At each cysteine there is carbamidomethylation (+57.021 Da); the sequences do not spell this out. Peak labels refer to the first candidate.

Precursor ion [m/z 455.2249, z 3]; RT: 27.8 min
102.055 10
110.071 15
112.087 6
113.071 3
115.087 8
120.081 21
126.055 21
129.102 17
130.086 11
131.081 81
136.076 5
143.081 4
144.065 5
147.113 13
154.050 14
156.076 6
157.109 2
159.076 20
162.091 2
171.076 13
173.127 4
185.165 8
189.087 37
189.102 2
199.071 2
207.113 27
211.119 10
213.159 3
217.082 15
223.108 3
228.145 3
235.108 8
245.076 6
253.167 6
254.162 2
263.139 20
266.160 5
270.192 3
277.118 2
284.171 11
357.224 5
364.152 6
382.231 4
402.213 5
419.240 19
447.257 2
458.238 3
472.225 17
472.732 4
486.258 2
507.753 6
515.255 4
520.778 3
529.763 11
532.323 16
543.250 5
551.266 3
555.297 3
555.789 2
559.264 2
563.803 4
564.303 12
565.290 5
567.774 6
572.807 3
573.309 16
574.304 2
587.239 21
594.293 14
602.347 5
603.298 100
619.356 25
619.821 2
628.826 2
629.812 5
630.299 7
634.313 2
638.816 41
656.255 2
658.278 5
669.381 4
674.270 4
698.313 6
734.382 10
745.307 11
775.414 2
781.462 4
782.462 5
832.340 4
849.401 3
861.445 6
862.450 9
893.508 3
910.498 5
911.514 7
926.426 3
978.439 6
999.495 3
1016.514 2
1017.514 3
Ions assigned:
  102.055 imm. E
  112.087 imm. R-NH3
  115.087 int AA-CO
  120.081 imm. F
  131.081 a2
  143.081 int AA
  159.076 b2
  217.082 int ED-CO
  228.145 int AR
  245.076 int ED
  254.162 int RP
  263.139 y2
  270.192 int IR
  357.224 int SIR
  364.152 b7-H2O^2
  402.213 y3-NH3
  419.240 y3
  515.255 b5
  532.323 y4
  551.266 b10^2
  559.264 y9-NH3^2
  567.774 y9^2
  594.293 y10-H2O^2
  603.298 y10^2
  619.356 y5
  629.812 y11-H2O^2
  630.299 y11-NH3^2
  638.816 y11^2
  734.382 y6
  745.307 b7
  832.340 b8
  849.401 y7
Top hit: SAAREDDSIRPF - almost certain
Modifications: none
Molecular formula: C57H90N18O21
Monoisotopic mass: 1362.6528 Da
Share of listed intensity explained: 51%
Measured neutral mass: 1362.653 Da
Residues the ladder does not order: R4-E5, P11-F12

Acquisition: The sample is from Homo sapiens. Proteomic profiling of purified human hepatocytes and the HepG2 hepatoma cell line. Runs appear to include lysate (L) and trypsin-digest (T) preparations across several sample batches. Sample conditions: method: Q Exactive, LC-MS/MS. Precursor fragmentation: HCD.